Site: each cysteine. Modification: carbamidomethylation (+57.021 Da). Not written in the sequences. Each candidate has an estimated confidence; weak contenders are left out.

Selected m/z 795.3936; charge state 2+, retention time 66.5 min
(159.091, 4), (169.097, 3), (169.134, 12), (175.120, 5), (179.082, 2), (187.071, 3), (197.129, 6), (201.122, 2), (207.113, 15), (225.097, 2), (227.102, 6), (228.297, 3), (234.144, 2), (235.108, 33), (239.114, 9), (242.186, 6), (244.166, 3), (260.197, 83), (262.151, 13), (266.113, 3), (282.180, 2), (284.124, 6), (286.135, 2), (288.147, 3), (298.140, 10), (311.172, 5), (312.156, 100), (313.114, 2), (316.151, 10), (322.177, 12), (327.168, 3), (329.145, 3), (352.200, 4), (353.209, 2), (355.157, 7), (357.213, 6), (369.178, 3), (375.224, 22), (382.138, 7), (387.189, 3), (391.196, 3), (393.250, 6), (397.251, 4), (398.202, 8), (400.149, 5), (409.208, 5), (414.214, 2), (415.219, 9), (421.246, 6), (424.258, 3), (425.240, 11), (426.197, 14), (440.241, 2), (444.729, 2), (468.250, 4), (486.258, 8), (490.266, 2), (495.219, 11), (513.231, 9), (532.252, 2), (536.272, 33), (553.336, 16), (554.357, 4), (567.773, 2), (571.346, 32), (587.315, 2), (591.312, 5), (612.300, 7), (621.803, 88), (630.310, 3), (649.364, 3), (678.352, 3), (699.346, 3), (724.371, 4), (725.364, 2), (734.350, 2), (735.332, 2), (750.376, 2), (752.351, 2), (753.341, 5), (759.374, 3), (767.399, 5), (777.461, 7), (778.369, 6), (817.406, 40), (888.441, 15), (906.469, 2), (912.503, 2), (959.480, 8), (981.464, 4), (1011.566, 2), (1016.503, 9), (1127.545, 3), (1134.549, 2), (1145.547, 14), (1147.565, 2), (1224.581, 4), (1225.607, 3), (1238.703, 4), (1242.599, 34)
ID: YALPEGAAPETVESR, 99%
Molecular formula: C69H108N18O25
Monoisotopic mass: 1588.7733 Da
Precursor error: -0.4 ppm
Intensity explained: 38%
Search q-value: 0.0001
Residues whose order the peaks leave open: Y1-A2, P9-E10
Peak annotations:
- 175.120: y1+
- 207.113: a2+
- 235.108: b2+
- 262.151: y2+
- 266.113: PEG-H2O internal
- 282.180: ALP internal
- 284.124: PEG internal
- 298.140: APE internal
- 316.151: VES internal
- 329.145: EGAA internal
- 369.178: AAPE internal
- 391.196: y3+
- 409.208: y7++
- 426.197: PEGAA internal
- 444.729: y8++
- 490.266: y4+
- 591.312: y5+
- 621.803: y12++
- 678.352: y13++
- 817.406: y7+
- 888.441: y8+
- 959.480: y9+
- 981.464: b10-H2O+
- 1016.503: y10+
- 1127.545: y11-H2O+
- 1145.547: y11+
- 1224.581: y12-H2O+
- 1242.599: y12+

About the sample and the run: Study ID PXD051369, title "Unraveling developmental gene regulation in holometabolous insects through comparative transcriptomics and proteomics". Species of origin: Bombyx mori. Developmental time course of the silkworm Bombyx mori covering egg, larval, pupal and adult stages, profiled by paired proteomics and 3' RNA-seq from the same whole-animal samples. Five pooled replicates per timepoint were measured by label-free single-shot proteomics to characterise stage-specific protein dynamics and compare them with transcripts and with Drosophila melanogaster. Sample conditions: material: whole animal; time: egg, freshly laid (white); stage: egg. Proteins were cut into peptides with trypsin. Fragmentation was carried out by HCD, with Orbitrap Exploris 480 as the instrument.